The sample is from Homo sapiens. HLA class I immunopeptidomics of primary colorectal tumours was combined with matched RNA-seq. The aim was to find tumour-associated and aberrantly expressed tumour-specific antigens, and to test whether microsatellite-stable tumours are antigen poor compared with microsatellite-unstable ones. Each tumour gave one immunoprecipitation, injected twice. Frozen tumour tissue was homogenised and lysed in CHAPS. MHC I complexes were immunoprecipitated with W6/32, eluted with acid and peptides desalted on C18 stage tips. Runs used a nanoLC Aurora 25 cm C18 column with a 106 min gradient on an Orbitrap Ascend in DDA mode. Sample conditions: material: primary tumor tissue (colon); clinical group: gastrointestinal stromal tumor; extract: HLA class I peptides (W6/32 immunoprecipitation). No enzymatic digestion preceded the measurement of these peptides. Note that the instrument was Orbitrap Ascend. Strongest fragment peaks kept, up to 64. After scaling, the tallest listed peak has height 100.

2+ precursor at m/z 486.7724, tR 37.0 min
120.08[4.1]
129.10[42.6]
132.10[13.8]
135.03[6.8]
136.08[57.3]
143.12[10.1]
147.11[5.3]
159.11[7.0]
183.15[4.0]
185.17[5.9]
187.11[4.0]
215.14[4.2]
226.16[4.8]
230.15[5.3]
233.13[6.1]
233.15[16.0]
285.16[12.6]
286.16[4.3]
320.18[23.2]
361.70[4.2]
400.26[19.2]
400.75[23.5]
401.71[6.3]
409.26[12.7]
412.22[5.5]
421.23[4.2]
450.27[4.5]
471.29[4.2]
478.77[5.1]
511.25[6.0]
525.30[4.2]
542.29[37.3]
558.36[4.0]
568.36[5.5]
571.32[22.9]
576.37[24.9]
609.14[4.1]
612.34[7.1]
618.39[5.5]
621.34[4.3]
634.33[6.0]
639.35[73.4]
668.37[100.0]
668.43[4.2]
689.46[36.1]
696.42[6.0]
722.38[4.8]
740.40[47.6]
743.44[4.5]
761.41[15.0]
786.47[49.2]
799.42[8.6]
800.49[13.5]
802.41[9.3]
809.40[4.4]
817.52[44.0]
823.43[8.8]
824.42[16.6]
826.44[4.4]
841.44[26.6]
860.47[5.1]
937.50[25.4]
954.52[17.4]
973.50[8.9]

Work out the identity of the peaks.
132.10 = y1; 233.15 = y2; 226.16 = b2; 525.30 = b5; 612.34 = b6; 740.40 = b7; 841.44 = b8; 421.23 = b8++; 215.14 = y2-H2O; 826.44 = y8-H2O; 450.27 = b4-H2O; 722.38 = b7-H2O; 361.70 = b7-H2O++; 823.43 = b8-H2O; 824.42 = b8-NH3; 412.22 = b8-H2O++

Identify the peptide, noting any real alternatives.
- KPLEGSQTL: 0.99

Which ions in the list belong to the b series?
b2, b5, b6, b7 and b8.